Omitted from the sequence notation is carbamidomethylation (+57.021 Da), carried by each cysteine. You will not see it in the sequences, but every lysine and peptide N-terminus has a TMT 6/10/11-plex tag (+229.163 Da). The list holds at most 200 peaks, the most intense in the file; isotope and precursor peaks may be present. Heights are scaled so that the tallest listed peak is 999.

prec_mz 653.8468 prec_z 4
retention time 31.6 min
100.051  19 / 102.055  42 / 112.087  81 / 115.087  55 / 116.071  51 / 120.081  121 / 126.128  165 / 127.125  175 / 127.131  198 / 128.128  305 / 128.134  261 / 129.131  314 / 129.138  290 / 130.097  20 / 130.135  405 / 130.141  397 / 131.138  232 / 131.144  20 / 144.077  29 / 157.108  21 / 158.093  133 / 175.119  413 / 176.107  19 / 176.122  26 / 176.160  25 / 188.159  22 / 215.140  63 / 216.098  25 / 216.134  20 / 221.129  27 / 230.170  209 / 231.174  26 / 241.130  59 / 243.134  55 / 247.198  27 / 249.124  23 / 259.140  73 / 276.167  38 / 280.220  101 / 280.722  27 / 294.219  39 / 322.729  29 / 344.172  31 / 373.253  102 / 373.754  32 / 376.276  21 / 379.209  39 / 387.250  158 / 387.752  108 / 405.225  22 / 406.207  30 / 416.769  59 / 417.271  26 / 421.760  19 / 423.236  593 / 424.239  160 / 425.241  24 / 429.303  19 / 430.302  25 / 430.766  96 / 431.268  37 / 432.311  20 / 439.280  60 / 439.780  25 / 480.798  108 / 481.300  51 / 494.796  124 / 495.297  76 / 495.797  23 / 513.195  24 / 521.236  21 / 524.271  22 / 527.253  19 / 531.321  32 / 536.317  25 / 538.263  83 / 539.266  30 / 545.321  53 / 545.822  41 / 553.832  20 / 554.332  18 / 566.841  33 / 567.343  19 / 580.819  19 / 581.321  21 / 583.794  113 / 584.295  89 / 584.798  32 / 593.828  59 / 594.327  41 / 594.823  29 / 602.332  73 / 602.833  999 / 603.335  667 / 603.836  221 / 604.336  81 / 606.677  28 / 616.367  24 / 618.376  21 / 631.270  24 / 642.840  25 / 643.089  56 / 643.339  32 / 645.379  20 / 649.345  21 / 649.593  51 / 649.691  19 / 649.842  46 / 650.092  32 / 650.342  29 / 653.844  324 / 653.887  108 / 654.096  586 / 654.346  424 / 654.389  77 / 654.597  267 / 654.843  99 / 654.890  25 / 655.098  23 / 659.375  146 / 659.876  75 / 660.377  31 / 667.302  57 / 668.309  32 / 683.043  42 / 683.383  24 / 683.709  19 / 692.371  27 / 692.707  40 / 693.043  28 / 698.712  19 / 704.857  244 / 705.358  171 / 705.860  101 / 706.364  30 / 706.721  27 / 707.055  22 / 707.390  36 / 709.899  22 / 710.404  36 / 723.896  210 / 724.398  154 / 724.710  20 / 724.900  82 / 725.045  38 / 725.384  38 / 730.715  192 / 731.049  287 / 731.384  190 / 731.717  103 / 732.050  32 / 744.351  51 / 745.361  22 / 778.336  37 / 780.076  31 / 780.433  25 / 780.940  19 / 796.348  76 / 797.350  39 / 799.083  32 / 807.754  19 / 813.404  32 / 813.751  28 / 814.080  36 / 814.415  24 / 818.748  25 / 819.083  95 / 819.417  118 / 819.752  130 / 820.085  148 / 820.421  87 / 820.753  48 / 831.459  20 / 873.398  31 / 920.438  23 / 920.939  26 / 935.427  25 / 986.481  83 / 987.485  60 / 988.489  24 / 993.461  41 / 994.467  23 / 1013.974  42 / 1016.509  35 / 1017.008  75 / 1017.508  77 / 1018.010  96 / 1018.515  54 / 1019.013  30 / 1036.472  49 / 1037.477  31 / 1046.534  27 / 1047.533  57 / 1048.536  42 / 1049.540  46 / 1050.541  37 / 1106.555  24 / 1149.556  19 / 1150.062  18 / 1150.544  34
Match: KGESQTDIEITREEDFTR
Estimated confidence: 0.99
Modifications: only the fixed ones
Calculated monoisotopic mass: 2611.3495 Da
Explained intensity: 75%
Bonds covered: 16 of 17
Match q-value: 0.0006
Source protein: T-complex protein 1 subunit gamma (Cct3, P80318)
Location: 249-266
Precursor neutral mass: 2611.358 Da
Marked peaks: 102.06 = imm E, 112.09 = imm R-NH3, 120.08 = imm F, 126.13 = tag reporter, 127.13 = tag reporter, 127.13 = tag reporter, 128.13 = tag reporter, 128.13 = tag reporter, 129.13 = tag reporter, 129.14 = tag reporter, 130.14 = tag reporter, 130.14 = tag reporter, 131.14 = tag reporter, 131.14 = tag reporter, 157.11 = y(1)-H2O+, 158.09 = y(1)-NH3+, 175.12 = y(1)+, 176.12 = y(1)+ M+1, 215.14 = int(IT), 216.10 = int(SQ), 221.13 = int(FT-CO), 230.17 = intact tag, 231.17 = intact tag M+1, 243.13 = int(IE), 249.12 = int(FT), 259.14 = y(2)-NH3+, 276.17 = y(2)+, 294.22 = b(1)++, 322.73 = b(2)++, 387.25 = b(3)++, 387.75 = b(3)++ M+1, 405.23 = y(3)-H2O+, 406.21 = y(3)-NH3+, 421.76 = b(4)-H2O++, 423.24 = y(3)+, 424.24 = y(3)+ M+1, 425.24 = y(3)+ M+2, 430.77 = b(4)++, 431.27 = b(4)++ M+1, 494.80 = b(5)++, 495.30 = b(5)++ M+1, 495.80 = b(5)++ M+2, 521.24 = y(4)-NH3+, 527.25 = y(8)++, 536.32 = b(6)-H2O++, 538.26 = y(4)+, 539.27 = y(4)+ M+1, 545.32 = b(6)++, 545.82 = b(6)++ M+1, 583.79 = y(9)++, 584.30 = y(9)++ M+1, 584.80 = y(9)++ M+2, 593.83 = b(7)-H2O++, 594.33 = b(7)-H2O++ M+1, 594.82 = b(7)-H2O++ M+2, 602.83 = b(7)++, 603.34 = b(7)++ M+1, 603.84 = b(7)++ M+2, 604.34 = b(7)++ M+3, 649.35 = p-H2O++++, 649.59 = p-NH3++++, 649.84 = p-NH3++++ M+1, 650.09 = p-NH3++++ M+2, 650.34 = p-NH3++++ M+3, 653.84 = p++++, 654.10 = p++++ M+1, 654.35 = p++++ M+2, 654.60 = p++++ M+3, 659.38 = b(8)++, 659.88 = b(8)++ M+1, 660.38 = b(8)++ M+2, 667.30 = y(5)+, 668.31 = y(5)+ M+1, 692.37 = b(14)+++, 692.71 = b(14)+++ M+1, 693.04 = b(14)+++ M+2, 704.86 = y(11)++, 705.36 = y(11)++ M+1, 705.86 = y(11)++ M+2, 706.36 = y(11)++ M+3, 723.90 = b(9)++, 724.40 = b(9)++ M+1, 724.90 = b(9)++ M+2, 730.72 = b(15)+++, 731.05 = b(15)+++ M+1, 731.38 = b(15)+++ M+2, 731.72 = b(15)+++ M+3, 778.34 = y(6)-H2O+, 780.43 = b(10)++, 780.94 = b(10)++ M+1, 796.35 = y(6)+, 797.35 = y(6)+ M+1, 920.44 = y(15)++, 920.94 = y(15)++ M+1, 935.43 = y(7)-NH3+, 1036.47 = y(8)-NH3+, 1037.48 = y(8)-NH3+ M+1, 1149.56 = y(9)-NH3+

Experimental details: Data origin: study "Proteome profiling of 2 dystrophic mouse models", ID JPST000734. The origin of the sample is Mus musculus. Recorded for this sample: strain: C57BL/6 background; material: tibialis anterior muscle; health: mixed: healthy and Duchenne muscular dystrophy models; time: 80 weeks of age; multiplexed genotypes: wild type, mdx, mdx52 (3 mice each); fraction: IEF fraction 40. The enzyme used for digestion was trypsin. MS instrument: Q Exactive | fragmentation: HCD.